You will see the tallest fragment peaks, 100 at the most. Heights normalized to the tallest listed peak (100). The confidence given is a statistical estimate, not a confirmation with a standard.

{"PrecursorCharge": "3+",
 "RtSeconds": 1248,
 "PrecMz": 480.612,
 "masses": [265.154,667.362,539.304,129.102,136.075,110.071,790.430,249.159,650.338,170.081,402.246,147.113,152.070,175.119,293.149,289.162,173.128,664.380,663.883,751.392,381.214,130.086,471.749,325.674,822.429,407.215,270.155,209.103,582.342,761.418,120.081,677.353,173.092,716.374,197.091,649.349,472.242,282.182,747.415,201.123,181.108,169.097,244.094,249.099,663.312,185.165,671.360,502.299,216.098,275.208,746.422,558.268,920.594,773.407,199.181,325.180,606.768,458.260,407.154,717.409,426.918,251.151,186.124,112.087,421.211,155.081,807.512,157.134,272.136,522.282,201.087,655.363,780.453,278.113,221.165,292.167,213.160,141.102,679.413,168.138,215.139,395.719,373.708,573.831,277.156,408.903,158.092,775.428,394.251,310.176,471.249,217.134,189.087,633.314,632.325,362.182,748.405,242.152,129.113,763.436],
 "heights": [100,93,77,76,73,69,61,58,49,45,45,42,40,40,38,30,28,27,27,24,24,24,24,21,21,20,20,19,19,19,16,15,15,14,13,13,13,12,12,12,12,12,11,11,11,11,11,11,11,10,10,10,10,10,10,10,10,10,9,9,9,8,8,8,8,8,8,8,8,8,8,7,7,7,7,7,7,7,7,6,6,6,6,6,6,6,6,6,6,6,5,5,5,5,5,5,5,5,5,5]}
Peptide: IYNELKQIYKK
P(correct): 0.99
Modified residues: none
Molecular formula: C68H110N16O18
Bond coverage: 7 of 10
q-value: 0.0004
Source protein: LINE-1 retrotransposable element ORF2 protein (O00370)
Neutral mass: 1438.814 Da
Ions assigned:
129.102,y1-H2O
130.086,y1-NH3
136.075,imm Y
147.113,y1
249.159,a2
275.208,y2
277.156,b2
381.214,b6++
573.831,y9-NH3++
582.342,y9++
633.314,b5
655.363,y10-NH3++
663.883,y10++
664.380,y10++ isotope
679.413,y5
761.418,b6
807.512,y6
920.594,y7

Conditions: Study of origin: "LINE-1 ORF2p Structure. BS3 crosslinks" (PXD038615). The biological material was derived from Homo sapiens. Sample details: material: purified full-length ORF2p protein; treatment: BS3 cross-linker. Peptides were produced with trypsin as the protease. These are HCD spectra acquired on Orbitrap Exploris 480.